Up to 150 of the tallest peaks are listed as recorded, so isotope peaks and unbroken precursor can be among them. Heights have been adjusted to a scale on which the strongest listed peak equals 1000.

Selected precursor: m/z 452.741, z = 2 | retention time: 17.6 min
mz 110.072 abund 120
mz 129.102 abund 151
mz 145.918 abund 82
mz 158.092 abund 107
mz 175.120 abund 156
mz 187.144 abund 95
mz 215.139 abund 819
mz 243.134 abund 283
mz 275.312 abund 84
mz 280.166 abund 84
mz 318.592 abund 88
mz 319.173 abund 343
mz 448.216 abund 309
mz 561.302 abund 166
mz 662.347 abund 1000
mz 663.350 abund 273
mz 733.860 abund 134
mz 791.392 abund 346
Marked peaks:
175.120  y1
319.173  y3
448.216  y4
561.302  y5
662.347  y6
791.392  y7
243.134  b2
158.092  y1-NH3
215.139  a2
663.350  y6+i
Peptide matches: {"IETLEGSR": "99%"}
PTMs: none
Elemental formula: C37H65N11O15
Share of listed intensity explained: 82%
Backbone bonds with an ion: 6 of 7
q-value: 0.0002
Source protein: N(4)-bis(aminopropyl)spermidine synthase (bpsA, A0A5C0XQF4)
Residues: 322-329
Protein's organism: Pyrococcus furiosus
Order taken from the database: G6-S7

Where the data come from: The specimen is from Pyrococcus furiosus. The protease used was trypsin. The peptides were measured on Q Exactive HF.